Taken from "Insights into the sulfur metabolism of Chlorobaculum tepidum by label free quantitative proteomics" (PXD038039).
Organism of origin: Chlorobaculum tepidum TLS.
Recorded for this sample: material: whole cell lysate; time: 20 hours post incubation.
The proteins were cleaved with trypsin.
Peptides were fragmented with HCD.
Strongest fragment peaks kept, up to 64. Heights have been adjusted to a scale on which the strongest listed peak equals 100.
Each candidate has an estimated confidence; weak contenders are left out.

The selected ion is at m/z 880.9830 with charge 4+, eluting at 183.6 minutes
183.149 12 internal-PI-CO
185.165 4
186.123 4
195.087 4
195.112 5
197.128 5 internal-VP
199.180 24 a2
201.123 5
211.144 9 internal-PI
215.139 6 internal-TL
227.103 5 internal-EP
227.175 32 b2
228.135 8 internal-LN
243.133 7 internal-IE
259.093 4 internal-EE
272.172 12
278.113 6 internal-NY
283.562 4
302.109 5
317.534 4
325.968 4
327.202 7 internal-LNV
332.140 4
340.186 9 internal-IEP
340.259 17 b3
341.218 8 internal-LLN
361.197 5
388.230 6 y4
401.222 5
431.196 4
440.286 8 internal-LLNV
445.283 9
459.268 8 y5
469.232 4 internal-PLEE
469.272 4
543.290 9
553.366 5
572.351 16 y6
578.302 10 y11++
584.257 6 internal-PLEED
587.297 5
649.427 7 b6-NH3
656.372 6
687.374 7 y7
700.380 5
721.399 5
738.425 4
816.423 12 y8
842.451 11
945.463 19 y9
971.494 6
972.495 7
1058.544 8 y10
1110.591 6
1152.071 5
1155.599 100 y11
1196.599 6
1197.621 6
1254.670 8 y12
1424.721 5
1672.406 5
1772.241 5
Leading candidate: LILLNVIEPRPIAADM[Oxidation]TLNYVPLEEDLAAAAR
Reliability: fairly high, 90%
Alternatives: none found
Molecular formula: C158H262N40O48S
Calculated monoisotopic mass: 3519.9011 Da
Cleavages seen: 11 of 31
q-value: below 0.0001
Taxon: Chlorobaculum tepidum
Observed mass: 3519.903 Da
Order not fixed by the main ion series: L4-Y20, A29-R32